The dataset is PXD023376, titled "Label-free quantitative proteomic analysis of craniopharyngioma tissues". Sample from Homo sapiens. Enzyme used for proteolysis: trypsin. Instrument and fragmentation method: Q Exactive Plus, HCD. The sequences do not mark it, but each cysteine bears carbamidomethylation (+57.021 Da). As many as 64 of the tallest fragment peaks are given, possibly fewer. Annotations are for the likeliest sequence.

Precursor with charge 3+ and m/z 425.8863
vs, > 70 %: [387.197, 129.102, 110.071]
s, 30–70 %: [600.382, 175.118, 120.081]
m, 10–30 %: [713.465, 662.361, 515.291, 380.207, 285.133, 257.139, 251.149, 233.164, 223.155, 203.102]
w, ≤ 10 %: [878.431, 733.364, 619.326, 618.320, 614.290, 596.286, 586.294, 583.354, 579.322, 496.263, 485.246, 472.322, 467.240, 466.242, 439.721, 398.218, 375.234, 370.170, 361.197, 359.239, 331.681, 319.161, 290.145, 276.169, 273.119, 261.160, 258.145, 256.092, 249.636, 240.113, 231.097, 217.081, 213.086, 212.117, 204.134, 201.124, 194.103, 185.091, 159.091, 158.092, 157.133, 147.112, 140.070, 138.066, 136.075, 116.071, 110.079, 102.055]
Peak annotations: 175.118 -> y1 | 290.145 -> y2 | 387.197 -> y3 | 194.103 -> y3²⁺ | 515.291 -> y4 | 258.145 -> y4²⁺ | 662.361 -> y5 | 331.681 -> y5²⁺ | 878.431 -> y7 | 439.721 -> y7²⁺ | 496.263 -> y8²⁺ | 285.133 -> b2 | 398.218 -> b3 | 485.246 -> b4 | 614.290 -> b5 | 158.092 -> y1-NH3 | 273.119 -> y2-NH3 | 370.170 -> y3-NH3 | 249.636 -> y4-NH3²⁺ | 380.207 -> b3-H2O | 467.240 -> b4-H2O | 596.286 -> b5-H2O | 257.139 -> a2 | 586.294 -> a5 | 185.091 -> int PD-CO | 201.124 -> int LS | 213.086 -> int PD | 217.081 -> int SE | 233.164 -> int FL-CO | 261.160 -> int FL | 276.169 -> int FK | 102.055 -> E immonium | 110.071 -> H immonium | 120.081 -> F immonium
Best match: HFLSEFKPDR
Conf.: 99%
Modifications: none; Calculated mass: 1274.6408 Da; Mass error: -2.9 ppm; Share of listed intensity explained: 63%; Bond coverage: 8 of 9; Protein: Rho GTPase-activating protein 36 (ARHGAP36, Q6ZRI8); Organism: Homo sapiens; Measured neutral mass: 1274.637 Da; Stretches of unproven order: H1-F2